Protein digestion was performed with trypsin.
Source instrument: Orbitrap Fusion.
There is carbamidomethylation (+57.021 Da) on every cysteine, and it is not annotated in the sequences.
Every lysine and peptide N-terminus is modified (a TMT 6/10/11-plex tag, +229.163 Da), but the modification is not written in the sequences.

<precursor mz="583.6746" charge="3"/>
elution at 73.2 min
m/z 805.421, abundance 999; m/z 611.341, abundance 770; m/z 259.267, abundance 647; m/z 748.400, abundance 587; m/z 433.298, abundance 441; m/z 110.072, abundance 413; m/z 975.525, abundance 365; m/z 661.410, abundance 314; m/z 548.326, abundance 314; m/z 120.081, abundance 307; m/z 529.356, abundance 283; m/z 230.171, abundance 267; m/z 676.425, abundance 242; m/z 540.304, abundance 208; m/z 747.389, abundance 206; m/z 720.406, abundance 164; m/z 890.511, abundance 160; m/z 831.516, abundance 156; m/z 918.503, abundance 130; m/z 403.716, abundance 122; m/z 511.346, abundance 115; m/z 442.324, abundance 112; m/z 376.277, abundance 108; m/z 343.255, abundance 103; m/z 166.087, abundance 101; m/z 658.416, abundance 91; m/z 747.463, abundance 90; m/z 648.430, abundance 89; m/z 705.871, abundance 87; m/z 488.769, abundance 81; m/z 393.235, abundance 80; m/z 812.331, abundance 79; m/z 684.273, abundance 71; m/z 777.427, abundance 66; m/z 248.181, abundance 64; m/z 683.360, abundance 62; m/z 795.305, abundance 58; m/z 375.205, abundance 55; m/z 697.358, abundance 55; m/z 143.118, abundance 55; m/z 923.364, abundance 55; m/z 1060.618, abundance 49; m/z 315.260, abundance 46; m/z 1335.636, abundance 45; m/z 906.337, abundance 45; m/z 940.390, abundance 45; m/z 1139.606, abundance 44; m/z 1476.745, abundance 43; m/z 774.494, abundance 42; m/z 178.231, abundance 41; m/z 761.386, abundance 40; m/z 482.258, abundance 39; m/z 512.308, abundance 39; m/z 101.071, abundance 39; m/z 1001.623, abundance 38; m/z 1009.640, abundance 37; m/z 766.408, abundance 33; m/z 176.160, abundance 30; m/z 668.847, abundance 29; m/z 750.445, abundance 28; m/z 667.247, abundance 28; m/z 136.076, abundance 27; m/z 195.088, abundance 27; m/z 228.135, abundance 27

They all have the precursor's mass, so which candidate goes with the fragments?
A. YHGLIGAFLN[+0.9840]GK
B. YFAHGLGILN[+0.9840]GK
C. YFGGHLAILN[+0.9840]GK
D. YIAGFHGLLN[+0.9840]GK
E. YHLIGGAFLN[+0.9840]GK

Select B (YFAHGLGILN[+0.9840]GK).

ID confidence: near certain, 99%
Matched peaks: 805.421 = b5; 611.341 = b3; 748.400 = b4; 433.298 = y2; 110.072 = immonium H; 975.525 = b7; 661.410 = y4; 548.326 = y3; 120.081 = immonium F; 230.171 = tag ion; 540.304 = b2; 720.406 = a4; 890.511 = a6; 831.516 = y6; 918.503 = b6; 376.277 = y1; 393.235 = b1; 777.427 = a5; 774.494 = y5; 512.308 = a2; 1001.623 = y8; 136.076 = immonium Y; 195.088 = internal HG; 228.135 = internal GLG